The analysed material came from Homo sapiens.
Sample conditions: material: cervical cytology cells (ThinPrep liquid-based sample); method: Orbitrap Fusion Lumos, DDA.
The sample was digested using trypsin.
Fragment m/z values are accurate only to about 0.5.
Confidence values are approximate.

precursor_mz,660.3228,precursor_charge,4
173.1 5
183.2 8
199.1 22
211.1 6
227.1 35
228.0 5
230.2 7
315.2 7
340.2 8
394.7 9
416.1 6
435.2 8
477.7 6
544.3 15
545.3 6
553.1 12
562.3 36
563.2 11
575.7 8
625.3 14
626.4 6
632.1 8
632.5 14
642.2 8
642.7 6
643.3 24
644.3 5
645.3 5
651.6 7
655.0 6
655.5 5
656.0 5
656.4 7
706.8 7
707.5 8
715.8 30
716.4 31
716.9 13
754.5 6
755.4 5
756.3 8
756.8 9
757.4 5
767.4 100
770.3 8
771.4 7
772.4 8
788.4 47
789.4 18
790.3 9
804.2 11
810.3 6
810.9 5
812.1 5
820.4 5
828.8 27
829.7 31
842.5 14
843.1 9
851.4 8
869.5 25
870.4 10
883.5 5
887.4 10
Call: IPEPGC(+57.02)TKVPEPGC(+57.02)TKVPEPGC(+57.02)TK
Posterior probability: 90%
Mods: carbamidomethylation on C6, carbamidomethylation on C14 and carbamidomethylation on C22
Theoretical neutral mass: 2637.2601 Da
Mass error: +0.8 ppm
Explained intensity: 48%
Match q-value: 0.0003
Protein match: Small proline-rich protein 3 (SPRR3, Q9UBC9)
Protein positions: 53-76
Taxon: Homo sapiens
Observed mass: 2637.262 Da
Order not shown by the fragments: P4-K8, P10-K16, P18-E19, P20-K24
Identified fragments:
mz,ion
562.3,y5
788.4,y7
394.7,y7^2+
887.4,y8
828.8,y15^2+
553.1,y15^3+
767.4,y21^3+
842.5,y23^3+
211.1,b2
340.2,b3
883.5,b8
230.2,y2-18
544.3,y5-18
770.3,y7-18
183.2,a2
715.8,y13^2+ or y19^3+
869.5,y8-18 or y16-18^2+
563.2,y5 isotope
789.4,y7 isotope